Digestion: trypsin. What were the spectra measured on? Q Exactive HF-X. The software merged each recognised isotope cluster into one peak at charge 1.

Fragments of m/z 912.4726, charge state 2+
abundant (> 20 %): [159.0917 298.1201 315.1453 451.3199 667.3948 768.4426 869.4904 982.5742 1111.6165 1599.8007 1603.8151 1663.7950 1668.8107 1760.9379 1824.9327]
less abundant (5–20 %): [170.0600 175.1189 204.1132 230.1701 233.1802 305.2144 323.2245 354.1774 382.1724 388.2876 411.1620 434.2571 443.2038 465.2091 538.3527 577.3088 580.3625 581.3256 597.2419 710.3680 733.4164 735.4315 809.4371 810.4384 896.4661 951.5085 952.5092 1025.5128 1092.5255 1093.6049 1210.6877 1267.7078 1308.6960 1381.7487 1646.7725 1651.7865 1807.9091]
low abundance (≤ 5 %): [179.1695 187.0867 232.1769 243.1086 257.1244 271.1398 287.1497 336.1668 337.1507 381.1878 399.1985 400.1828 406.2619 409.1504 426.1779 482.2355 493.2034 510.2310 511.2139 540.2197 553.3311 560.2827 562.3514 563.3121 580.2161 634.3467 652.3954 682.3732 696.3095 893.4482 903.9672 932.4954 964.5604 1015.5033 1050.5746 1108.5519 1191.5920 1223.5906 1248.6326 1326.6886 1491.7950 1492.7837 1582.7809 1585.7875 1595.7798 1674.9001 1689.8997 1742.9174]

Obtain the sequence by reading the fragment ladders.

The neutral mass calculated from the precursor m/z 912.4726 and charge 2+ is 1822.931 Da.

y series, C-terminal residue first, counted from water plus a proton (19.018):
y1 451.3199: +432.3021 = K(+304.21)
y2 580.3625: +129.0426 = E
y3 667.3948: +87.0323 = S
y4 768.4426: +101.0478 = T
y5 869.4904: +101.0478 = T
y6 982.5742: +113.0838 = L/I
y7 1111.6165: +129.0423 = E
y8 1210.6877: +99.0712 = V
y9 1267.7078: +57.0201 = G
y10 1381.7487: +114.0409 = N
MH+ exceeds the last y ion by 442.19, corresponding to unidentified residues

b series, N-terminal end first, starting from the mass of a proton (1.007):
b2 315.1453: +314.1380 = a gap (could be Q + W, in either order)
b3 443.2038: +128.0585 = Q

Sequence with mass gaps: (314.1380 Da)QNGVELTTSEK(+304.21). I and L are not distinguished.

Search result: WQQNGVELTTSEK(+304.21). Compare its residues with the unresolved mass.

The gap of 314.1380 is WQ, calculated 314.138.
The peptide's calculated mass is 1822.939 Da.

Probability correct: 99%
Fragment annotation: 159.09 (W immonium), 271.14 (internal-NGV), 287.15 (a2), 298.12 (b2-NH3), 305.21 (cleaved tag), 315.15 (b2), 399.20 (internal-QNGV), 400.18 (internal-NGVE), 426.18 (b3-NH3), 443.20 (b3), 451.32 (y1), 540.22 (b4-NH3), 562.35 (y2-H2O), 580.36 (y2), 597.24 (b5-NH3), 667.39 (y3), 682.37 (y10-H2O^2+), 696.31 (b6-NH3), 768.44 (y4), 810.44 (y12-H2O^2+), 869.49 (y5), 903.97 (p-NH3^2+), 964.56 (y6-H2O), 982.57 (y6), 1093.60 (y7-H2O), 1111.62 (y7), 1210.69 (y8), 1267.71 (y9), 1381.75 (y10), 1491.80 (y11-H2O), 1492.78 (y11-NH3)